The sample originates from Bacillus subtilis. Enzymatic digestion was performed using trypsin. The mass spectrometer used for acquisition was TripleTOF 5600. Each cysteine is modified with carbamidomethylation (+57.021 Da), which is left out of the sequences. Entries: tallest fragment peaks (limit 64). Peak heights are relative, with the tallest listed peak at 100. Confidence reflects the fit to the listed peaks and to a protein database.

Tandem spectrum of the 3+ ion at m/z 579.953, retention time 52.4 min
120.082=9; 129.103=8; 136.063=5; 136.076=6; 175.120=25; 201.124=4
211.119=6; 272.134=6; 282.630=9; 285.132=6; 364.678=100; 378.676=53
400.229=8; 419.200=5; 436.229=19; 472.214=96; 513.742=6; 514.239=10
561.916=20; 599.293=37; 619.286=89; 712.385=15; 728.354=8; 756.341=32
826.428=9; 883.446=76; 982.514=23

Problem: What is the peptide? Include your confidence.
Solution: AREDFHVGNLYFNR
P(correct): 99%

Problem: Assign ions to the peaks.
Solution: imm. F at 120.082; imm. Y at 136.076; y1 at 175.120; b2-NH3 at 211.119; y2-NH3 at 272.134; b6(2+) at 378.676; y3-NH3 at 419.200; y3 at 436.229; b4 at 472.214; b9(2+) at 513.742; y4 at 599.293; b5 at 619.286; y5 at 712.385; a6 at 728.354; b6 at 756.341; y6 at 826.428; y7 at 883.446; y8 at 982.514